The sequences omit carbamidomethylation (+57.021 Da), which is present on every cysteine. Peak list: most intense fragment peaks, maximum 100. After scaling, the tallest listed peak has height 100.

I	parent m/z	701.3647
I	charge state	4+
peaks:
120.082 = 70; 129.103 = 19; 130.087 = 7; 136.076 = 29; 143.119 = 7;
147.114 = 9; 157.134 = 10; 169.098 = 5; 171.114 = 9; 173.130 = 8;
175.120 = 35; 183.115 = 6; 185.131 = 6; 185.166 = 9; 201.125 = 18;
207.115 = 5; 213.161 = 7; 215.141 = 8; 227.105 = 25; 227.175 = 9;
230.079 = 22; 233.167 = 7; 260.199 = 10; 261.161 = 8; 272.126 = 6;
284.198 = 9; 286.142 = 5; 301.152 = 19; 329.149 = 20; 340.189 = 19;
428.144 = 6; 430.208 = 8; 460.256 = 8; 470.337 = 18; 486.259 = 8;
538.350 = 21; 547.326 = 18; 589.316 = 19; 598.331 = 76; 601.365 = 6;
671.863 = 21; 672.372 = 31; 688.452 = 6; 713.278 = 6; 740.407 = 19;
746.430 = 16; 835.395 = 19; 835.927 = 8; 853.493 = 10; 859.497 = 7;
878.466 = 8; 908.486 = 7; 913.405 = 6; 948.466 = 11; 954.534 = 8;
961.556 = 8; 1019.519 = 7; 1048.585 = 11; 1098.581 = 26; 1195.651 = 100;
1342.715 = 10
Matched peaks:
175.12 → y1
538.35 → y4
740.41 → y6
853.49 → y7
954.53 → y8
1098.58 → y10
1195.65 → y11
598.33 → y11²⁺
1342.72 → y12
671.86 → y12²⁺
835.93 → y16²⁺
201.13 → b2
486.26 → b5
835.40 → b8
948.47 → b9
1019.52 → b10
261.16 → y4-NH3²⁺
589.32 → y11-H2O²⁺
183.12 → b2-H2O
173.13 → a2
143.12 → int. GI-CO
157.13 → int. IA-CO
171.11 → int. GI
185.13 → int. IA
215.14 → int. TL
227.18 → int. IL
230.08 → int. GGD
272.13 → int. GDV
286.14 → int. DGI
329.15 → int. GGDV
120.08 → Imm-F
136.08 → Imm-Y
Match: VTDGIYEGIAIGGDVFPGSTLSDHILR
How sure: firm
Also possible: none
Calculated monoisotopic mass: 2801.4236 Da; Cleavages seen: 14 of 26

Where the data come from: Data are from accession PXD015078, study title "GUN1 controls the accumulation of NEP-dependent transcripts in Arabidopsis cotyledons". Sample source (organism): Arabidopsis thaliana. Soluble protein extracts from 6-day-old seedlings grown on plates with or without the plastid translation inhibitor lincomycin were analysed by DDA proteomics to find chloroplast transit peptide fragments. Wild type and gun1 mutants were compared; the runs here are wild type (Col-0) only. Recorded for this sample: strain: Col-0; genotype: wild type; material: seedlings (cotyledons); treatment: lincomycin; time: 6 days after sowing; extract: soluble protein fraction. Protease: trypsin. The measurements were made on Q Exactive.